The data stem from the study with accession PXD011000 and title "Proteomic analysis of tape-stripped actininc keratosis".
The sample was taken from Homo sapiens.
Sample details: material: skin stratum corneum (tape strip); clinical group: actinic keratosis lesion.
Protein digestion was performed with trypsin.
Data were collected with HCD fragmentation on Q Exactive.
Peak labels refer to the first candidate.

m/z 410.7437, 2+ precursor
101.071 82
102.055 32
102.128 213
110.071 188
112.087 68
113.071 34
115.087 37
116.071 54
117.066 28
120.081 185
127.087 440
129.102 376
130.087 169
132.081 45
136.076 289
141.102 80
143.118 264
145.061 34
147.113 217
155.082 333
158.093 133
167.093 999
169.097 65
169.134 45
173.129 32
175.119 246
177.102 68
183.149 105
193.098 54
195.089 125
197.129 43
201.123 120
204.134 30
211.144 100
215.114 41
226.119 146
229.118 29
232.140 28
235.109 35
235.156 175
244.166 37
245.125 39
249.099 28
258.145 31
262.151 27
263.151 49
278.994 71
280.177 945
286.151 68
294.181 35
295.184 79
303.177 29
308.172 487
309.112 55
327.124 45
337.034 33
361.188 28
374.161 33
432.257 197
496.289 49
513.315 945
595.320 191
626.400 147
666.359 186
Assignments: 175.119: y1, 232.140: y2, 303.177: y3, 513.315: y5, 626.400: y6, 195.089: b1, 308.172: b2, 158.093: y1-NH3, 215.114: y2-NH3, 286.151: y3-NH3, 496.289: y5-NH3, 167.093: a1, 280.177: a2, 183.149: int IP-CO, 211.144: int IP, 110.071: H immonium, 112.087: R-NH3 immonium
Match: (cam)-HIPIAGR
Certainty: 50%
Other candidates: H(cam)IPIAGR, 35%
Measured neutral mass: 819.473 Da